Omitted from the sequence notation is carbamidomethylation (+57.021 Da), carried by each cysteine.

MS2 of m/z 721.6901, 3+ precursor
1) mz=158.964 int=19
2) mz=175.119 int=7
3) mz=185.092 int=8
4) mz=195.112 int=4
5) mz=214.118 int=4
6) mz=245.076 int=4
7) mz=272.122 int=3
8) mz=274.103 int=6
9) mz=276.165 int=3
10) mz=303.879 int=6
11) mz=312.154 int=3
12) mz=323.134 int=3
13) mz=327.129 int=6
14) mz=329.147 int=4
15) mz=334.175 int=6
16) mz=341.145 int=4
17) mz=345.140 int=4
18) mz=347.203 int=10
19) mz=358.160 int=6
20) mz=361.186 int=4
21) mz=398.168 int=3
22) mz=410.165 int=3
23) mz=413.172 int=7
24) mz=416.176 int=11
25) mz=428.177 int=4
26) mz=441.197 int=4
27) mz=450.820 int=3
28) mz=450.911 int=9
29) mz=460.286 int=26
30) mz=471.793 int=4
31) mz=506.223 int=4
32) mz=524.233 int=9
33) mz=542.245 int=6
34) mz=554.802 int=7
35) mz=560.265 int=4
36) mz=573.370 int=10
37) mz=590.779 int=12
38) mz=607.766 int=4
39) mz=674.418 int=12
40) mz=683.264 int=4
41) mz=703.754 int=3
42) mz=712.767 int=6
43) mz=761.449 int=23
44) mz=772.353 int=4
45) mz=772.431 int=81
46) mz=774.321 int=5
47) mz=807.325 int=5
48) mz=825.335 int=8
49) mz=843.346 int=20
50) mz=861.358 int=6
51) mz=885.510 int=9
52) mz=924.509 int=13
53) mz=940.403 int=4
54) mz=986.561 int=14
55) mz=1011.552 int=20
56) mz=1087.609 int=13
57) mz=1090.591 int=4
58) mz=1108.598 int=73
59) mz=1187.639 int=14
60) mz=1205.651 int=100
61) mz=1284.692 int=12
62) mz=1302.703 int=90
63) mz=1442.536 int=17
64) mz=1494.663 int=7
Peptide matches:
- AAADSPSSSSPPPSYSTILATR (confident, 99%)
Monoisotopic mass: 2162.0491 Da; Intensity explained: 62%; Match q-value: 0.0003; From protein: Uncharacterized protein (NVIE_006430, A0A060HNT0); Residues: 6-27; Species: Nitrososphaera viennensis; Measured neutral mass: 2162.048 Da
What each peak is:
| m/z | ion |
|---|---|
| 175.12 | y1 |
| 276.17 | y2 |
| 347.20 | y3 |
| 460.29 | y4 |
| 573.37 | y5 |
| 674.42 | y6 |
| 761.45 | y7 |
| 924.51 | y8 |
| 1011.55 | y9 |
| 1108.60 | y10 |
| 554.80 | y10^2 |
| 1205.65 | y11 |
| 1302.70 | y12 |
| 214.12 | b3 |
| 329.15 | b4 |
| 416.18 | b5 |
| 774.32 | b9 |
| 861.36 | b10 |
| 1090.59 | y10-H2O |
| 1187.64 | y11-H2O |
| 1284.69 | y12-H2O |
| 398.17 | b5-H2O |
| 843.35 | b10-H2O |
| 940.40 | b11-H2O |
| 185.09 | SP internal |
| 195.11 | PP internal |
| 272.12 | SPS internal |
| 274.10 | ADS internal |
| 345.14 | AADS internal |

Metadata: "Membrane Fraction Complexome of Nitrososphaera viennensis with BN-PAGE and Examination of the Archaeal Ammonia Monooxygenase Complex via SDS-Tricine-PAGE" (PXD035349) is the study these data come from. The sample is from Nitrososphaera viennensis EN76. Membrane fractions were isolated by ultracentrifugation, solubilised with DDM and separated by 3-12% BN-PAGE or 15% SDS-Tricine-PAGE. Gel bands were reduced, alkylated and digested with trypsin, chymotrypsin or GluC, then desalted on C18 StageTips. Analysis by nanoLC-MS/MS on a Q Exactive HF-X with HCD. Experimental condition: strain: EN76; material: membrane fraction; medium: freshwater medium with ammonium chloride and pyruvate; setting: continuous bioreactor culture; extract: n-dodecyl-beta-D-maltoside solubilised membrane proteins, gel bands. Digestion protease: trypsin. Fragments with a clear isotope pattern were recalculated as singly charged ions.